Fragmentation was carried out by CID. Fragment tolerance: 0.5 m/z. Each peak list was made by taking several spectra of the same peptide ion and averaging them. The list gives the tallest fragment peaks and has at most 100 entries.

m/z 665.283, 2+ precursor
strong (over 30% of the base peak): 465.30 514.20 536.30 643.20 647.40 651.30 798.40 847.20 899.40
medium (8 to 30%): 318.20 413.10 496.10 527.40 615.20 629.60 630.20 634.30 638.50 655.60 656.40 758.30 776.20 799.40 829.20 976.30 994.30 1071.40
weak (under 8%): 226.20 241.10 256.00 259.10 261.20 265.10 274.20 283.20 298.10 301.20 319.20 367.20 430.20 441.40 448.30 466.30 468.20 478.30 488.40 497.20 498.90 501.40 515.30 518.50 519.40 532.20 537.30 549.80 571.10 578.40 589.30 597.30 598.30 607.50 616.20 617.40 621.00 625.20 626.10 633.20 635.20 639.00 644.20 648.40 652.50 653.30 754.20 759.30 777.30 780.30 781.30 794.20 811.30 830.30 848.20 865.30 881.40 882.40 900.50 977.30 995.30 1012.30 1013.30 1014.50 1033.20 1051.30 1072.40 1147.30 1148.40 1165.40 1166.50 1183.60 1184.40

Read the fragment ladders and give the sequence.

Precursor record: m/z 665.283 | charge 2+ | neutral mass 1328.551 Da.

y-ion series, C-terminus onward, starting at 19.018 (water plus a proton):
y2 261.20: +242.18 = a gap that could be E + L/I, or K/Q + N
y3 318.20: +57.00 = G
y4 465.30: +147.10 = F
y5 536.30: +71.00 = A
y6 651.30: +115.00 = D
y7 798.40: +147.10 = F
y8 899.40: +101.00 = T
y9 1014.50: +115.10 = D
y10 1071.40: +56.90 = G
From the final y ion to the full peptide (MH+): 258.16 = a mass that would fit E + E

b series, N-terminal end first, starting from the mass of a proton (1.007):
b2 259.10: +258.09 = a mass that would fit E + E
b(n) 532.20: +273.10 = a gap that could be S + W
b(n) 794.20: +262.00 = a gap that could be D + F, or D + M(+15.99), or M + M, or V + Y
b(n) 865.30: +71.10 = A

Partial sequence: (258.09 Da)GDTFDAFG(242.18 Da).

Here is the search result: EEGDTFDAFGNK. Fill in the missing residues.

EE accounts for the 258.09 gap (calc. 258.085).
NK accounts for the 242.18 gap (calc. 242.138).
Whole peptide: calculated 1328.552 Da, measured 1328.551.

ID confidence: 0.99
Peaks accounted for: 241.10 b(2)-H2O, 259.10 b(2), 261.20 y(2), 298.10 b(3)-H2O, 301.20 y(3)-NH3, 318.20 y(3), 413.10 b(4)-H2O, 448.30 y(4)-NH3, 465.30 y(4), 466.30 y(4) iso1, 514.20 b(5)-H2O, 515.30 b(5)-H2O iso1, 527.40 y(10)-H2O^2, 532.20 b(5), 536.30 y(5), 537.30 y(5) iso1, 634.30 y(6)-NH3, 635.20 y(6)-NH3 iso1, 651.30 y(6), 776.20 b(7)-H2O, 777.30 b(7)-H2O iso1, 780.30 y(7)-H2O, 794.20 b(7), 798.40 y(7), 799.40 y(7) iso1, 865.30 b(8), 881.40 y(8)-H2O, 882.40 y(8)-NH3, 899.40 y(8), 900.50 y(8) iso1, 994.30 b(9)-H2O, 995.30 b(9)-H2O iso1, 1014.50 y(9), 1071.40 y(10), 1072.40 y(10) iso1, 1165.40 b(11)-H2O, 1166.50 b(11)-NH3